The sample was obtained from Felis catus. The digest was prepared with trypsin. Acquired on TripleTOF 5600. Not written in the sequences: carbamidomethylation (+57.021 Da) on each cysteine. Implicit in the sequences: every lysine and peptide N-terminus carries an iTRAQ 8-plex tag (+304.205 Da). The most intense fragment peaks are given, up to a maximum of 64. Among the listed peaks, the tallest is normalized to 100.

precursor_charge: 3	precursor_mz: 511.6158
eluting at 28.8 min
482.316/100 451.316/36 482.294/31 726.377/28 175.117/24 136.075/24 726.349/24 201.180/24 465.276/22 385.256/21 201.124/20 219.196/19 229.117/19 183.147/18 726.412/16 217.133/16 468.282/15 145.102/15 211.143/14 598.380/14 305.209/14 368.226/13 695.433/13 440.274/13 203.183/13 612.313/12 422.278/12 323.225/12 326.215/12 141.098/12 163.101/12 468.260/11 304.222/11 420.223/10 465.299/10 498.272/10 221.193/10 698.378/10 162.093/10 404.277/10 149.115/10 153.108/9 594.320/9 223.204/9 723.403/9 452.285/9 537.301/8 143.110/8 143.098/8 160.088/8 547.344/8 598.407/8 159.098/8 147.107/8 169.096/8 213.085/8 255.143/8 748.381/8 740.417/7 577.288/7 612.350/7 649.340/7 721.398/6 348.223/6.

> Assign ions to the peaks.
y1 +R 175.117
y3 +PL 385.256
y4 +P 482.316
b1 +Y 468.282
b4 +SGN 726.377
y3-NH3 368.226
y4-NH3 465.276
b2-H2O 537.301
b3-H2O 594.320
a1 440.274
a4 698.378
immonium Y 136.075

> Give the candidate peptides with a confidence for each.
YSGNPLDPPLR 95%

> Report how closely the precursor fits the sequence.
Using the theoretical m/z of 511.6173, one obtains an error of -3.0 ppm.